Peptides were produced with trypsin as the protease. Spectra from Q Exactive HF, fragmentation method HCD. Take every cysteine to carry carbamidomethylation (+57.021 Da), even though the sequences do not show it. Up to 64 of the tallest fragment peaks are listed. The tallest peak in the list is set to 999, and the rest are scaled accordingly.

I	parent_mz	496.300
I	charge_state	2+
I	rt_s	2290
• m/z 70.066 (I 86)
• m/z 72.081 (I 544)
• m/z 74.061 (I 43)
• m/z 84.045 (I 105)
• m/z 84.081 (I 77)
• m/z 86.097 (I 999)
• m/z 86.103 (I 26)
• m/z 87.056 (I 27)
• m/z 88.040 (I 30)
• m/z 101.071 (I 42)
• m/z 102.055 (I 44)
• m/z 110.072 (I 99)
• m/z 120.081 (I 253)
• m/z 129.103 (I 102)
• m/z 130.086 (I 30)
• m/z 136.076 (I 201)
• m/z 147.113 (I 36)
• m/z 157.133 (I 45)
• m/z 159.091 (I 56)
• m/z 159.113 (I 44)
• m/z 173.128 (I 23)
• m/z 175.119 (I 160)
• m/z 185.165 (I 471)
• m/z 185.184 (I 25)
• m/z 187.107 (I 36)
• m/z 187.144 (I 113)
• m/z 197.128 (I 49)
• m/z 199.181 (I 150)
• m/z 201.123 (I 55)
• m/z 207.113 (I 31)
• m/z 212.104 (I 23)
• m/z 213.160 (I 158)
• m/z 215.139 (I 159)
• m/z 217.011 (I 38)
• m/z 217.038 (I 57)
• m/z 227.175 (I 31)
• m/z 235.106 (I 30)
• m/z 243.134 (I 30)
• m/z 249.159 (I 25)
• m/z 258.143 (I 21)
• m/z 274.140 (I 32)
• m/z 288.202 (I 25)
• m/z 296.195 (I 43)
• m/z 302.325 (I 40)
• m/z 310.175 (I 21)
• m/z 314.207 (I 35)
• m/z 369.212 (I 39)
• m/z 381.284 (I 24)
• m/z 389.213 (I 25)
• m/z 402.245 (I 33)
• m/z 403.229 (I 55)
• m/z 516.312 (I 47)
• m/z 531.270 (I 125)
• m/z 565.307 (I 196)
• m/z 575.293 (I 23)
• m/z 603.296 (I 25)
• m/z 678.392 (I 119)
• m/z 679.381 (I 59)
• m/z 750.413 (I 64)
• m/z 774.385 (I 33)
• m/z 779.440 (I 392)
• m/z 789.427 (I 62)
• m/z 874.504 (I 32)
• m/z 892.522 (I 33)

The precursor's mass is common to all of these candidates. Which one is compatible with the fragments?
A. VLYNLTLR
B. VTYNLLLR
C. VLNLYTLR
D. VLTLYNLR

D: VLTLYNLR.

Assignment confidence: 99%
Ions assigned:
- y1, 175.119
- y2, 288.202
- y3, 402.245
- y4, 565.307
- y5, 678.392
- y6, 779.440
- y7, 892.522
- b2, 213.160
- b3, 314.207
- b3-H2O, 296.195
- a2, 185.165
- int. LT-CO, 187.144
- int. LT-H2O, 197.128
- int. LT, 215.139
- V immonium, 72.081
- T immonium, 74.061
- L/I immonium, 86.097
- N immonium, 87.056
- Y immonium, 136.076
Probable co-eluting peptide: ELAYLIDR (2+), giving b2 243.134, y3 403.229, y4 516.312, y5 679.381, y6 750.413